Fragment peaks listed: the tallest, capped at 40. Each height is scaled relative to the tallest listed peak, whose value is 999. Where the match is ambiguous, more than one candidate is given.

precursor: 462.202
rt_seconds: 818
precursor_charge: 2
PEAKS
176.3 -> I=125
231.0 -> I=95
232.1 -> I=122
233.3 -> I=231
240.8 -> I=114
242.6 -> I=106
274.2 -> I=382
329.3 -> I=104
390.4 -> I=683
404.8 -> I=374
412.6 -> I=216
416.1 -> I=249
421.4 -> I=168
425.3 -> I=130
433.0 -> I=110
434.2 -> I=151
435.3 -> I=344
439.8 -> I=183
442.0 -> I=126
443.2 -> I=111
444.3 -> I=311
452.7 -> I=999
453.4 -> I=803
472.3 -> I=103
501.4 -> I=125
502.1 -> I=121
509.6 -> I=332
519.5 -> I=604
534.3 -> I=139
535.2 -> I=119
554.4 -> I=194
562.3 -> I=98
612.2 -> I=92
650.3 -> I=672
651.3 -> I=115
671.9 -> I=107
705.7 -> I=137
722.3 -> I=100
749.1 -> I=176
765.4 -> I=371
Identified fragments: b3 = 274.2, y3 = 390.4, p-H2O++ = 453.4, y4-H2O = 501.4, y4 = 519.5, b5 = 534.3, y5 = 650.3, y5 isotope = 651.3, y6 = 765.4
Assignment: TGDMESQR
How sure: very strong, 99%
Modified residues: none; Elemental formula: C34H58N12O16S; Calculated monoisotopic mass: 922.3814 Da; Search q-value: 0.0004; Protein: Tubulin-specific chaperone C (TBCC, Q15814); Species: Homo sapiens; Measured neutral mass: 922.389 Da

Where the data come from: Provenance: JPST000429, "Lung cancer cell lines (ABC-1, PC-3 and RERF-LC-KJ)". Source species: Homo sapiens. Proteins were digested with trypsin. Instrument: LTQ Orbitrap, CID. The fragment scans are low resolution (about ±0.5 m/z).